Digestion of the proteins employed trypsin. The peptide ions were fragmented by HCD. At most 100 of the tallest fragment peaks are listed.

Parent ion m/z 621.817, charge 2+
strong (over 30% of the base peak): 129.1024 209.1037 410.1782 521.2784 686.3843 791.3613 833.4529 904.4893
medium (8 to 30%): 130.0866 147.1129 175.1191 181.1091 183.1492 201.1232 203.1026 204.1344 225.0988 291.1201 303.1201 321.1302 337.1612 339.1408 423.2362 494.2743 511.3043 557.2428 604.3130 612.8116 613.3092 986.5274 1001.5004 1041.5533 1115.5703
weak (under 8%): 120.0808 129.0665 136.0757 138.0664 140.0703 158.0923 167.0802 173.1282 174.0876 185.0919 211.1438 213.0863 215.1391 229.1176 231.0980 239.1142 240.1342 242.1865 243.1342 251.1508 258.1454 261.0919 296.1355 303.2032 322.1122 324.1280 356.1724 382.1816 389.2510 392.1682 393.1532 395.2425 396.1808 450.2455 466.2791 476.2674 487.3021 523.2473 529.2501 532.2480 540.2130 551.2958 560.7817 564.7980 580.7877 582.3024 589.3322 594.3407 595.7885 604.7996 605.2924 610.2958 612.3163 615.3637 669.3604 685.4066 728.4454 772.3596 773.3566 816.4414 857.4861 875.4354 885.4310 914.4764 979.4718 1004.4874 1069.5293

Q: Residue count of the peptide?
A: The peptide has 11 residues.

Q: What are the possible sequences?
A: NSHAFPAETIR (0.99)

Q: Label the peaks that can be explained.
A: {"y1": 175.1191, "y3": 389.2510, "y5": 589.3322, "y6": 686.3843, "y7": 833.4529, "y8": 904.4893, "y9": 1041.5533, "y9(2+)": 521.2784, "y10(2+)": 564.7980, "b3": 339.1408, "b4": 410.1782, "b5": 557.2428, "y1-17": 158.0923, "y6-17": 669.3604, "b3-18": 321.1302, "b3-17": 322.1122, "b4-18": 392.1682, "b4-17": 393.1532, "a2": 174.0876, "a4": 382.1816, "a5": 529.2501, "precursor-18(2+)": 612.8116, "int HA-28": 181.1091, "int ET-28": 203.1026, "int HA": 209.1037, "int ET-18": 213.0863, "int TI": 215.1391, "int SH": 225.0988, "int ET": 231.0980, "int SHA": 296.1355, "int HAF": 356.1724, "imm. F": 120.0808, "precursor-18(2+) 13C": 613.3092}

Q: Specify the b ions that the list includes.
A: b3, b4 and b5.

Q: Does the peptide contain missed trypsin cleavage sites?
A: There are none.

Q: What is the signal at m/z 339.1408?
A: m/z 339.1408, ion b3, the first 3 residues (NSH), charge 1+.